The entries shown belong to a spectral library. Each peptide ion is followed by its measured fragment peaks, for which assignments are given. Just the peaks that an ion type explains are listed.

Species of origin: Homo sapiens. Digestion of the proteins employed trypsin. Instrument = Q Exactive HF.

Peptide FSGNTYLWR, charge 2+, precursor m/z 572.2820
120.081 999 imm(F)
136.076 93 imm(Y)
159.092 46 imm(W)
175.119 115 y1
207.113 229 a2
217.097 34 b2-H2O
235.108 79 b2
361.198 97 y2
474.282 98 y3
637.344 124 y4
738.392 111 y5
852.432 82 y6
892.427 32 y7-NH3
909.457 346 y7
979.464 26 y8-NH3
996.489 211 y8
Conf.: very high